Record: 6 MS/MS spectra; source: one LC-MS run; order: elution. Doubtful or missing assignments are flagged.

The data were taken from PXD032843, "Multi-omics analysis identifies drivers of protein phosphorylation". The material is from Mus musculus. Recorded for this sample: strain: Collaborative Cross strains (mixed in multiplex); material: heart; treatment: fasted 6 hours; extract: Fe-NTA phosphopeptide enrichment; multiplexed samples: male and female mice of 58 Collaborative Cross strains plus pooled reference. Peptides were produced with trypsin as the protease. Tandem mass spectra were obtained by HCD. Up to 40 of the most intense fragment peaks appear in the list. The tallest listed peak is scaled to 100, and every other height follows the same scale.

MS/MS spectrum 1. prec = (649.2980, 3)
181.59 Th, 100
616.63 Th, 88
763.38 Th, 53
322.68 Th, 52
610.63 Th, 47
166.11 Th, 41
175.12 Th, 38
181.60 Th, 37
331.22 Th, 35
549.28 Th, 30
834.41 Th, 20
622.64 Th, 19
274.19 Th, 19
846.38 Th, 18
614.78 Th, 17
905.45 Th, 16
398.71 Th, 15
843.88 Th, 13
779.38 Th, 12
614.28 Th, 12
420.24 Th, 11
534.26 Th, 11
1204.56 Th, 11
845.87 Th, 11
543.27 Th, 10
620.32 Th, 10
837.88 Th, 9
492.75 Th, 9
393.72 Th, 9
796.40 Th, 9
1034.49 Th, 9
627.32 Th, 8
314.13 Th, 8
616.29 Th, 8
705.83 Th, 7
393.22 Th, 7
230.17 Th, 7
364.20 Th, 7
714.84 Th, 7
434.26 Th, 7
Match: (+304.21)-DEVDAAEST(+79.97)PTDRR
Match probability: 90%
Other candidates: (+304.21)-DEVDAAES(+79.97)TPTDRR (5%)
Too few site-determining ions to place the modification firmly.
Peak annotations for the leading candidate:
181.59 Th, 100 <unknown>
616.63 Th, 88 <unknown>
763.38 Th, 53 <b4>
322.68 Th, 52 <y5^2+>
610.63 Th, 47 <unknown>
166.11 Th, 41 <y2^2+>
175.12 Th, 38 <y1>
181.60 Th, 37 <unknown>
331.22 Th, 35 <y2>
549.28 Th, 30 <b2>
834.41 Th, 20 <b5>
622.64 Th, 19 <unknown>
274.19 Th, 19 <unknown>
846.38 Th, 18 <unknown>
614.78 Th, 17 <unknown>
905.45 Th, 16 <b6>
398.71 Th, 15 <unknown>
843.88 Th, 13 <unknown>
779.38 Th, 12 <unknown>
614.28 Th, 12 <unknown>
420.24 Th, 11 <b1>
534.26 Th, 11 <unknown>
1204.56 Th, 11 <b9-98>
845.87 Th, 11 <unknown>
543.27 Th, 10 <y10-98^2+>
620.32 Th, 10 <unknown>
837.88 Th, 9 <unknown>
492.75 Th, 9 <unknown>
393.72 Th, 9 <unknown>
796.40 Th, 9 <unknown>
1034.49 Th, 9 <b7>
627.32 Th, 8 <y5-17>
314.13 Th, 8 <internal-PTD>
616.29 Th, 8 <unknown>
705.83 Th, 7 <unknown>
393.22 Th, 7 <unknown>
230.17 Th, 7 <unknown>
364.20 Th, 7 <y6-98^2+>
714.84 Th, 7 <y13-98^2+>
434.26 Th, 7 <unknown>

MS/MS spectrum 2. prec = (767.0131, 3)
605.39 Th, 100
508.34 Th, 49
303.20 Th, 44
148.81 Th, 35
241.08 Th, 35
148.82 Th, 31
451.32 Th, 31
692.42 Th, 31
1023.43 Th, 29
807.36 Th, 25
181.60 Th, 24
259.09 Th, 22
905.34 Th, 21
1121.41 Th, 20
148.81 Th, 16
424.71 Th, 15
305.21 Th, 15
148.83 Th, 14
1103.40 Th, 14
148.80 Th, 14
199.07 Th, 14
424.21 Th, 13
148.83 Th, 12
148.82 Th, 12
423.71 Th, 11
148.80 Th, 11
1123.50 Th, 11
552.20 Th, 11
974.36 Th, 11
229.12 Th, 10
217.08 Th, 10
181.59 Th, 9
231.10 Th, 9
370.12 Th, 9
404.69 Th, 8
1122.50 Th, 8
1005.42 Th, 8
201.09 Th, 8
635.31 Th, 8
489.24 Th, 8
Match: (+304.21)-ST(+79.97)C(+57.02)GDSEVEEESPGK(+304.21)
Match probability: 55%
Other candidates: (+304.21)-S(+79.97)TC(+57.02)GDSEVEEESPGK(+304.21) (45%)
Too few site-determining ions to place the modification firmly.
Peak annotations for the leading candidate:
605.39 Th, 100 <y3>
508.34 Th, 49 <y2>
303.20 Th, 44 <y3^2+>
148.81 Th, 35 <unknown>
241.08 Th, 35 <internal-EE-18>
148.82 Th, 31 <unknown>
451.32 Th, 31 <y1>
692.42 Th, 31 <y4>
1023.43 Th, 29 <b7-98>
807.36 Th, 25 <b5-98>
181.60 Th, 24 <unknown>
259.09 Th, 22 <internal-EE>
905.34 Th, 21 <b5>
1121.41 Th, 20 <b7>
148.81 Th, 16 <unknown>
424.71 Th, 15 <unknown>
305.21 Th, 15 <whole tag>
148.83 Th, 14 <unknown>
1103.40 Th, 14 <b7-18>
148.80 Th, 14 <unknown>
199.07 Th, 14 <internal-SE-18>
424.21 Th, 13 <unknown>
148.83 Th, 12 <unknown>
148.82 Th, 12 <unknown>
423.71 Th, 11 <unknown>
148.80 Th, 11 <unknown>
1123.50 Th, 11 <b8-98 13C>
552.20 Th, 11 <unknown>
974.36 Th, 11 <b6-18>
229.12 Th, 10 <internal-EV>
217.08 Th, 10 <internal-SE>
181.59 Th, 9 <unknown>
231.10 Th, 9 <internal-EE-28>
370.12 Th, 9 <unknown>
404.69 Th, 8 <unknown>
1122.50 Th, 8 <b8-98>
1005.42 Th, 8 <unknown>
201.09 Th, 8 <unknown>
635.31 Th, 8 <b3-98>
489.24 Th, 8 <unknown>

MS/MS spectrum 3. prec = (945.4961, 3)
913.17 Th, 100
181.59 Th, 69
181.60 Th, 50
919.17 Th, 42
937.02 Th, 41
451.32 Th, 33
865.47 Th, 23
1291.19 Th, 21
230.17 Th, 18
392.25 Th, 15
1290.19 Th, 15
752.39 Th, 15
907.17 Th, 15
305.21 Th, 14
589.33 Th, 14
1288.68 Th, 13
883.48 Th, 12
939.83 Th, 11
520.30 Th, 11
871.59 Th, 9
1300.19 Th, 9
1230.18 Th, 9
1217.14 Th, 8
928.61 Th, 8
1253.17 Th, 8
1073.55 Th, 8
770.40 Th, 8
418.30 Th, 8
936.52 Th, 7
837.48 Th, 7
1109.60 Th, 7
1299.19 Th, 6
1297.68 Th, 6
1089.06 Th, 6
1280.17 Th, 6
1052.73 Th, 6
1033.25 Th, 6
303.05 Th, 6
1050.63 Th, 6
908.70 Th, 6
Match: (+304.21)-SQS(+79.97)YIPTSGC(+57.02)RPSTGPPLIK(+304.21)
Match probability: 60%
Other candidates: (+304.21)-SQSYIPT(+79.97)SGC(+57.02)RPSTGPPLIK(+304.21) (15%)
Too few site-determining ions to place the modification firmly.
Peak annotations for the leading candidate:
913.17 Th, 100 <unknown>
181.59 Th, 69 <unknown>
181.60 Th, 50 <unknown>
919.17 Th, 42 <unknown>
937.02 Th, 41 <unknown>
451.32 Th, 33 <y1>
865.47 Th, 23 <b5-98>
1291.19 Th, 21 <unknown>
230.17 Th, 18 <unknown>
392.25 Th, 15 <b1>
1290.19 Th, 15 <unknown>
752.39 Th, 15 <b4-98>
907.17 Th, 15 <unknown>
305.21 Th, 14 <whole tag>
589.33 Th, 14 <b3-98>
1288.68 Th, 13 <unknown>
883.48 Th, 12 <unknown>
939.83 Th, 11 <parent-17^3+>
520.30 Th, 11 <b2>
871.59 Th, 9 <y5>
1300.19 Th, 9 <unknown>
1230.18 Th, 9 <unknown>
1217.14 Th, 8 <unknown>
928.61 Th, 8 <y6>
1253.17 Th, 8 <unknown>
1073.55 Th, 8 <unknown>
770.40 Th, 8 <unknown>
418.30 Th, 8 <unknown>
936.52 Th, 7 <y15^2+>
837.48 Th, 7 <y13^2+>
1109.60 Th, 7 <unknown>
1299.19 Th, 6 <unknown>
1297.68 Th, 6 <unknown>
1089.06 Th, 6 <unknown>
1280.17 Th, 6 <unknown>
1052.73 Th, 6 <unknown>
1033.25 Th, 6 <unknown>
303.05 Th, 6 <unknown>
1050.63 Th, 6 <unknown>
908.70 Th, 6 <unknown>

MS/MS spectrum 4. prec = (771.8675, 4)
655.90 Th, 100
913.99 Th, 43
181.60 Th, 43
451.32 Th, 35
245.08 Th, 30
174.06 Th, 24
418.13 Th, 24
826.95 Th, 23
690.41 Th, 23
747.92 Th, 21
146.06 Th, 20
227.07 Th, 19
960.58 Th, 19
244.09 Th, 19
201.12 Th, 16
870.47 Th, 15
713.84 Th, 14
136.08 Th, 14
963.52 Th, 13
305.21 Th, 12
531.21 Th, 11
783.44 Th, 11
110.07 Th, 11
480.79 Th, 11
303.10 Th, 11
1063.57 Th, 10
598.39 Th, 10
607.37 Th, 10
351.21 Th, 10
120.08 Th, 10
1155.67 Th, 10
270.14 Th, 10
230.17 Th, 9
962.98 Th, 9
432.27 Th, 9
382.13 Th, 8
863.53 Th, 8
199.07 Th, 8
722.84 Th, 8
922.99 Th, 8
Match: (+42.01)-MEDIDQSSLVSSSADS(+79.97)PPRPPPAFK(+304.21)
Match probability: 99%
Peak annotations:
655.90 Th, 100 <y9^2+>
913.99 Th, 43 <y15-98^2+>
181.60 Th, 43 <unknown>
451.32 Th, 35 <y1>
245.08 Th, 30 <internal-ED>
174.06 Th, 24 <b1>
418.13 Th, 24 <b3>
826.95 Th, 23 <y13-98^2+>
690.41 Th, 23 <y10-98^2+>
747.92 Th, 21 <y11-98^2+>
146.06 Th, 20 <a1>
227.07 Th, 19 <internal-ED-18>
960.58 Th, 19 <y6>
244.09 Th, 19 <internal-DQ>
201.12 Th, 16 <internal-SL>
870.47 Th, 15 <y14-98^2+>
713.84 Th, 14 <unknown>
136.08 Th, 14 <unknown>
963.52 Th, 13 <y16-98^2+>
305.21 Th, 12 <whole tag>
531.21 Th, 11 <b4>
783.44 Th, 11 <y12-98^2+>
110.07 Th, 11 <unknown>
480.79 Th, 11 <y6^2+>
303.10 Th, 11 <b2>
1063.57 Th, 10 <y18-98^2+>
598.39 Th, 10 <y2>
607.37 Th, 10 <y8^2+>
351.21 Th, 10 <internal-PPR>
120.08 Th, 10 <immonium F>
1155.67 Th, 10 <unknown>
270.14 Th, 10 <unknown>
230.17 Th, 9 <unknown>
962.98 Th, 9 <y15^2+>
432.27 Th, 9 <y5^2+>
382.13 Th, 8 <unknown>
863.53 Th, 8 <y5>
199.07 Th, 8 <unknown>
722.84 Th, 8 <unknown>
922.99 Th, 8 <unknown>

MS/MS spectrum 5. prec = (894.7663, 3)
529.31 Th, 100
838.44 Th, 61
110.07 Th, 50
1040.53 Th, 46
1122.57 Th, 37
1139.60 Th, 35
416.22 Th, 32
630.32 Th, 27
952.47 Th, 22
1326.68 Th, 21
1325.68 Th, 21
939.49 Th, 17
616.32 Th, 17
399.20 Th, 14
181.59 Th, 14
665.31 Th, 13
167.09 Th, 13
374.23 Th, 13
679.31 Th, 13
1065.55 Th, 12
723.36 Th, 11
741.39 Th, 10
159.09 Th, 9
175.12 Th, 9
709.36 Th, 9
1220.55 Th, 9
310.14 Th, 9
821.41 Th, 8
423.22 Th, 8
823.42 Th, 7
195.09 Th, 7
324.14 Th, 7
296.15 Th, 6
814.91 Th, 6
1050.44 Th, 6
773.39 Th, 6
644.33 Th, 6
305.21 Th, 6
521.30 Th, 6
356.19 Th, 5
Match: (+304.21)-S(+79.97)FGSGTELGHWVTTPPDIPGSR
Match probability: 95%
Peak annotations:
529.31 Th, 100 <y5>
838.44 Th, 61 <y8>
110.07 Th, 50 <immonium H>
1040.53 Th, 46 <y10>
1122.57 Th, 37 <b9-98>
1139.60 Th, 35 <y11>
416.22 Th, 32 <y4>
630.32 Th, 27 <b10-98^2+>
952.47 Th, 22 <b7-98>
1326.68 Th, 21 <y12 13C>
1325.68 Th, 21 <y12>
939.49 Th, 17 <y9>
616.32 Th, 17 <unknown>
399.20 Th, 14 <y4-17>
181.59 Th, 14 <unknown>
665.31 Th, 13 <unknown>
167.09 Th, 13 <internal-GH-28>
374.23 Th, 13 <unknown>
679.31 Th, 13 <b10^2+>
1065.55 Th, 12 <b8-98>
723.36 Th, 11 <b11-98^2+>
741.39 Th, 10 <y7>
159.09 Th, 9 <immonium W>
175.12 Th, 9 <y1>
709.36 Th, 9 <unknown>
1220.55 Th, 9 <b9>
310.14 Th, 9 <internal-PPD>
821.41 Th, 8 <y8-17>
423.22 Th, 8 <internal-PPDI>
823.42 Th, 7 <b6-98>
195.09 Th, 7 <internal-GH>
324.14 Th, 7 <internal-HW>
296.15 Th, 6 <internal-HW-28>
814.91 Th, 6 <unknown>
1050.44 Th, 6 <b7>
773.39 Th, 6 <unknown>
644.33 Th, 6 <y6>
305.21 Th, 6 <whole tag>
521.30 Th, 6 <b2-98>
356.19 Th, 5 <unknown>

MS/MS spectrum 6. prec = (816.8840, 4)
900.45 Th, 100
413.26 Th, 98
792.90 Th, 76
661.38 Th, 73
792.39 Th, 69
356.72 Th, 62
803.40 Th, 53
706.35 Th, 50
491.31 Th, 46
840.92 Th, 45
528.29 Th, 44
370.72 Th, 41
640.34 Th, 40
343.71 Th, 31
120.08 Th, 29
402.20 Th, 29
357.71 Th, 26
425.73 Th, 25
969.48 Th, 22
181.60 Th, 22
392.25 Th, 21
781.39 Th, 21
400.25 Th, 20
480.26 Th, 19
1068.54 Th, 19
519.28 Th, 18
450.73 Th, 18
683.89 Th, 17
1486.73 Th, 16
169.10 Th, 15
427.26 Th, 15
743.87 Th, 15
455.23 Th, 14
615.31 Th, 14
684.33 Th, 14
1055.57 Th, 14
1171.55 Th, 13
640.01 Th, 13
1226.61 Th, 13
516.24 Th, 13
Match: (+304.21)-SVTS(+79.97)PISDFPAPPPYSAVS(+79.97)PPPEAFSR
Match probability: 75%
Other candidates: (+304.21)-SVTSPIS(+79.97)DFPAPPPYSAVS(+79.97)PPPEAFSR (15%); (+304.21)-SVT(+79.97)SPISDFPAPPPYSAVS(+79.97)PPPEAFSR (5%)
Too few site-determining ions to place the modification firmly.
Peak annotations for the leading candidate:
900.45 Th, 100 <y8>
413.26 Th, 98 <unknown>
792.90 Th, 76 <unknown>
661.38 Th, 73 <b4-98>
792.39 Th, 69 <parent-98^4+>
356.72 Th, 62 <unknown>
803.40 Th, 53 <y7>
706.35 Th, 50 <y6>
491.31 Th, 46 <b2>
840.92 Th, 45 <y16-98^2+>
528.29 Th, 44 <unknown>
370.72 Th, 41 <unknown>
640.34 Th, 40 <unknown>
343.71 Th, 31 <unknown>
120.08 Th, 29 <immonium F>
402.20 Th, 29 <y7^2+>
357.71 Th, 26 <unknown>
425.73 Th, 25 <unknown>
969.48 Th, 22 <unknown>
181.60 Th, 22 <unknown>
392.25 Th, 21 <b1>
781.39 Th, 21 <unknown>
400.25 Th, 20 <unknown>
480.26 Th, 19 <y4>
1068.54 Th, 19 <y10-98>
519.28 Th, 18 <unknown>
450.73 Th, 18 <y8^2+>
683.89 Th, 17 <unknown>
1486.73 Th, 16 <unknown>
169.10 Th, 15 <internal-PA>
427.26 Th, 15 <unknown>
743.87 Th, 15 <y14-98^2+>
455.23 Th, 14 <internal-PPPY>
615.31 Th, 14 <internal-PPYSAV>
684.33 Th, 14 <unknown>
1055.57 Th, 14 <unknown>
1171.55 Th, 13 <b8>
640.01 Th, 13 <unknown>
1226.61 Th, 13 <y12-98>
516.24 Th, 13 <internal-PPYSA>